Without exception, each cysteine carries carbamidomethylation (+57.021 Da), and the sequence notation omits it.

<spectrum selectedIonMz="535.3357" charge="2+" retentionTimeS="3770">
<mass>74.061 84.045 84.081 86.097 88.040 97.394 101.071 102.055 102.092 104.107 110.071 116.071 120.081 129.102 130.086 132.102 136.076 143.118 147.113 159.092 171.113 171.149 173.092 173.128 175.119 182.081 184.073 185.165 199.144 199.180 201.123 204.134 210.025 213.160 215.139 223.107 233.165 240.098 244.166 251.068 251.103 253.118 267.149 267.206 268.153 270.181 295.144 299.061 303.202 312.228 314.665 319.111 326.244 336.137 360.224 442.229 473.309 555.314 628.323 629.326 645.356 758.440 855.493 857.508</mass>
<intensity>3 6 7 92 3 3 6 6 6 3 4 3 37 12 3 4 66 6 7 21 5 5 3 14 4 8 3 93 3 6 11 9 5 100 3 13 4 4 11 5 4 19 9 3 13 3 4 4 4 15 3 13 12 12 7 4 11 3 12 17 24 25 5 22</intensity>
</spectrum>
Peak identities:
ion	m/z
y1	147.113
y2	204.134
y3	303.202
y4	360.224
y5	473.309
y7	645.356
y8	758.440
y9	857.508
b2	213.160
b3	312.228
y1-H2O	129.102
y1-NH3	130.086
y7-NH3++	314.665
a2	185.165
internal IG-CO	143.118
internal IG	171.113
internal VIG	270.181
internal LVI	326.244
imm. K-NH3	84.081
imm. L/I	86.097
imm. D	88.040
Best match: VLVIGDLGVGK (prob. 99%)
Chemical formula: C49H88N12O14
Calculated mass: 1068.6543 Da
Share of listed intensity explained: 54%
Bond coverage: 8 of 10
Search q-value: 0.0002
From protein: Ras-related protein Rab (PLOB_00004249, A0ABN8QCC2)
Species: Porites lobata
Neutral mass: 1068.657 Da

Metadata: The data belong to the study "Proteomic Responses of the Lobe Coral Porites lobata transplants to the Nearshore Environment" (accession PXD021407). The sample was prepared from Porites lobata. Experimental condition: material: coral fragment; extract: host S9 post-mitochondrial protein fraction, tryptic digest. The digest was prepared with trypsin. Instrument: Q Exactive (fragmentation by HCD).